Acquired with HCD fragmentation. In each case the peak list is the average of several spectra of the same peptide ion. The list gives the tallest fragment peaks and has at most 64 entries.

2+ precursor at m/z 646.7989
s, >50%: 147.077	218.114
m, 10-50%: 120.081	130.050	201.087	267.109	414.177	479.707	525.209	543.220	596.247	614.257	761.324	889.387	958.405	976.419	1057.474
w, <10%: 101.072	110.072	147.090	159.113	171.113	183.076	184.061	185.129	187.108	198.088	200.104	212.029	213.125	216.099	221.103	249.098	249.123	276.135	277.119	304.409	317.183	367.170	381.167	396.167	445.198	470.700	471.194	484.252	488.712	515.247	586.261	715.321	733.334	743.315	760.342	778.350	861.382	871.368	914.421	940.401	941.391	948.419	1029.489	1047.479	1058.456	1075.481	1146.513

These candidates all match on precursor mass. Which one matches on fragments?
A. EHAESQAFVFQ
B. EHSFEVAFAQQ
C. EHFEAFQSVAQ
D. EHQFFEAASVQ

(C)

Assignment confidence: 99%
Interpreted peaks: 101.072 [immonium Q], 110.072 [immonium H], 120.081 [immonium F], 130.050 [y1-NH3], 147.077 [y1], 159.113 [int. SV-CO], 171.113 [int. VA], 187.108 [int. SV], 198.088 [int. QS-H2O], 200.104 [y2-H2O], 201.087 [y2-NH3], 216.099 [int. QS], 218.114 [y2], 249.098 [b2-H2O], 249.123 [int. FE-CO], 267.109 [b2], 276.135 [int. FQ], 277.119 [int. FE], 317.183 [y3], 381.167 [b6++], 396.167 [b3-H2O], 414.177 [b3], 445.198 [b7++], 479.707 [b8-H2O++], 488.712 [b8++], 515.247 [y5-NH3], 525.209 [b4-H2O], 543.220 [b4], 586.261 [a5], 596.247 [b5-H2O], 614.257 [b5], 733.334 [a6], 743.315 [b6-H2O], 761.324 [b6], 861.382 [a7], 871.368 [b7-H2O], 889.387 [b7], 948.419 [a8], 958.405 [b8-H2O], 976.419 [b8], 1047.479 [a9], 1057.474 [b9-H2O], 1058.456 [b9-NH3], 1075.481 [b9], 1146.513 [b10]